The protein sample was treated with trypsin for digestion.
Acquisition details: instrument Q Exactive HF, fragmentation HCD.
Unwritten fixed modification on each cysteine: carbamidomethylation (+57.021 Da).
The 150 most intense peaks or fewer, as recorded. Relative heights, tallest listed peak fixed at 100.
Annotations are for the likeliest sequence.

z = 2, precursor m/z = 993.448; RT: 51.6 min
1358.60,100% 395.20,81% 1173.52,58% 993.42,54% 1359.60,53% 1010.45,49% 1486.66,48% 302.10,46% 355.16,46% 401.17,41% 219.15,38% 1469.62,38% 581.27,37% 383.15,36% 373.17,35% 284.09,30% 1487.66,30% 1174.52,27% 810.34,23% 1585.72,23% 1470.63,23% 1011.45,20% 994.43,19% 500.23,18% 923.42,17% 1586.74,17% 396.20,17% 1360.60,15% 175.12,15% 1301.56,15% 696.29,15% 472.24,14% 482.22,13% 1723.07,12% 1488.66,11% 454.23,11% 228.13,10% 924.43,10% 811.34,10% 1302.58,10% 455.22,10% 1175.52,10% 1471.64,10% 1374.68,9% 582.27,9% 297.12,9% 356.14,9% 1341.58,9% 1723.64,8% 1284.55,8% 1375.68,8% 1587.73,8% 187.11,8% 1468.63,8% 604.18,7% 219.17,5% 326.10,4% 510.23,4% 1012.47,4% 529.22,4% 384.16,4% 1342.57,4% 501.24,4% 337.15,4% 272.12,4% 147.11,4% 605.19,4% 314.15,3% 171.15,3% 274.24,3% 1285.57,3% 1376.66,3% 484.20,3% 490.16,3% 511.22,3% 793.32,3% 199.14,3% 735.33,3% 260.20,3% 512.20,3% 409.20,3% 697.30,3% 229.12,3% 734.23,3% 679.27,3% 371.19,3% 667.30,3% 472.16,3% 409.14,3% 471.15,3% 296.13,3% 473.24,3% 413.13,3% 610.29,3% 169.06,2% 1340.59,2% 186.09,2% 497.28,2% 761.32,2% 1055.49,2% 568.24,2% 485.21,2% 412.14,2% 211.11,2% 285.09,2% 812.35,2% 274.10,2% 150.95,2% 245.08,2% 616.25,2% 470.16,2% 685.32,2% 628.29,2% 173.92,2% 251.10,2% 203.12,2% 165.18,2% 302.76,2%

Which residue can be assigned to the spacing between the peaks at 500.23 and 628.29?
The residue mass of glutamine (Q) is 128.06, which matches the gap of 128.06.

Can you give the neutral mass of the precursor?
The expression (m/z − 1.00728) × 2 evaluates to 1984.881 Da.

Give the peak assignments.
y12: 1358.60
y3: 395.20
y10: 1173.52
y12+i: 1359.60
y9: 1010.45
y13: 1486.66
b3: 302.10
b4: 401.17
y13-NH3: 1469.62
y5: 581.27
b4-H2O: 383.15
a4: 373.17
b3-H2O: 284.09
y13+i: 1487.66
y10+i: 1174.52
y7: 810.34
y14: 1585.72
y13-NH3+i: 1470.63
y9+i: 1011.45
b5: 500.23
y8: 923.42
y12+2i: 1360.60
y1: 175.12
y11: 1301.56
y6: 696.29
a5: 472.24
b5-H2O: 482.22
y13+2i: 1488.66
VQ internal: 228.13
y8+i: 924.43
y7+i: 811.34
y10+2i: 1175.52
y13-NH3+2i: 1471.64
y5+i: 582.27
y12-NH3: 1341.58
y11-NH3: 1284.55
y13-H2O: 1468.63
y4: 510.23
b4-H2O+i: 384.16
b5+i: 501.24
GDV internal: 272.12
QGQ internal: 314.15
VV-CO internal: 171.15
VV internal: 199.14
y6+i: 697.30
y6-NH3: 679.27
GDVV internal: 371.19
b7-H2O: 667.30
a5+i: 473.24
b6-H2O: 610.29
b2-H2O: 169.06
y12-H2O: 1340.59
QG internal: 186.09
b3-H2O+i: 285.09
y7+2i: 812.35
a3: 274.10
b7: 685.32
b6: 628.29
YS internal: 251.10

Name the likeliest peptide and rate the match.
EGDVVQGQYSLNDADGYR
Est. probability: 0.99

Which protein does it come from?
RE04513p (Ccp84Ag, Q8MRD2), residues 79 to 96.

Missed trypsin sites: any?
Count: 0.

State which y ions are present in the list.
y1, y3, y4, y5, y6, y7, y8, y9, y10, y11, y12, y13 and y14.

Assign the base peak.
m/z: 1358.60 | Ion: y12 | Description: the last 12 residues (GQYSLNDADGYR), charge 1+